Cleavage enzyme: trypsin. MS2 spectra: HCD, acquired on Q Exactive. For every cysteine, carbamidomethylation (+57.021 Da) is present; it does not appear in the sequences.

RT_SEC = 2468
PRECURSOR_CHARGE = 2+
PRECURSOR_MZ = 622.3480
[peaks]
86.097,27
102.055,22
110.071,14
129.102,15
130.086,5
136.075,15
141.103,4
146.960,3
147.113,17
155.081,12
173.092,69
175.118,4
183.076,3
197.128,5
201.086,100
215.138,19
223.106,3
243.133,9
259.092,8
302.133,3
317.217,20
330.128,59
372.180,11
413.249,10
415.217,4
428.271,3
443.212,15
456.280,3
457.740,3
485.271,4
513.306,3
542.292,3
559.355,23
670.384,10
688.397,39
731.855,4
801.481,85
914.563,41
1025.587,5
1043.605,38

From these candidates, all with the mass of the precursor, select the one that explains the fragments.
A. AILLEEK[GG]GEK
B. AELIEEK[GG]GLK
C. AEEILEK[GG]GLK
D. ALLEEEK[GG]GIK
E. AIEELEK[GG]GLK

C - AEEILEK[GG]GLK. The b and y ions that match come to 1 for A, 6 for B, 10 for C, 4 for D and 6 for E.

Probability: 0.99
Assigned peaks:
86.097  L/I immonium
102.055  E immonium
129.102  y1-H2O
130.086  y1-NH3
147.113  y1
173.092  a2
183.076  b2-H2O
201.086  b2
215.138  int(EI-CO)
243.133  int(EI)
259.092  int(EE)
302.133  a3
317.217  y3
330.128  b3
413.249  int(K[GG]GL)
415.217  a4
443.212  b4
485.271  int(LEK[GG])
513.306  y8-H2O++
542.292  int(LEK[GG]G)
559.355  y4
670.384  y5-H2O
688.397  y5
801.481  y6
914.563  y7
1025.587  y8-H2O
1043.605  y8